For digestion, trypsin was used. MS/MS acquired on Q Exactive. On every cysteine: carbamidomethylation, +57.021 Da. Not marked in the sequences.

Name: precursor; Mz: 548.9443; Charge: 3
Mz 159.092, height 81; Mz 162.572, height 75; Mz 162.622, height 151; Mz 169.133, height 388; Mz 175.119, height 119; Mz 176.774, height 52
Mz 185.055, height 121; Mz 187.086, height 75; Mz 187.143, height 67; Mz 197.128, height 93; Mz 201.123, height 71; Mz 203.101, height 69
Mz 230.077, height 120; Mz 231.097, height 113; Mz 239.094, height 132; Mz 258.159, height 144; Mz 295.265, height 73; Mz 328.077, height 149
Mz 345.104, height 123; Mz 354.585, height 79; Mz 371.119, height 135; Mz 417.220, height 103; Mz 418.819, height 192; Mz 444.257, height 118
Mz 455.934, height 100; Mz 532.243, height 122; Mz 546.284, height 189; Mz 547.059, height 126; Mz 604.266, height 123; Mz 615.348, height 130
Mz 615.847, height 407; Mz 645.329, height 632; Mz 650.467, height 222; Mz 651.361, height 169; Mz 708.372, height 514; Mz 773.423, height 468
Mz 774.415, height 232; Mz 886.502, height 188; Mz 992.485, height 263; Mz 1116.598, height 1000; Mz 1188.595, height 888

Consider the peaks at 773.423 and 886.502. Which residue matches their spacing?
It works out to 113.079, which fits leucine or isoleucine (L/I) (residue mass 113.084).

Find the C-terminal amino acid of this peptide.
Residue: arginine (R).

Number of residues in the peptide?
14 residues long.

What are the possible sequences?
DNDALTEIKIDNQR (99%)

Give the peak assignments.
m/z 175.119: y(1) +R
m/z 417.220: y(3) +NQ
m/z 532.243: y(4) +D
m/z 645.329: y(5) +I
m/z 773.423: y(6) +K
m/z 886.502: y(7) +I
m/z 1116.598: y(9) +TE
m/z 615.348: y(10)^2 +L
m/z 708.372: y(12)^2 +DA
m/z 230.077: b(2) +DN
m/z 345.104: b(3) +D
m/z 328.077: b(3)-NH3
m/z 203.101: int TE-CO
m/z 231.097: int TE

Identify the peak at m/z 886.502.
The signal at m/z 886.502 is annotated y(7): the last 7 residues (IKIDNQR), charge 1+.

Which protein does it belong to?
Tropomodulin-2-like isoform X1 (LOC113061873, A0A6P6LRL6, Carassius auratus), residues 275 to 288.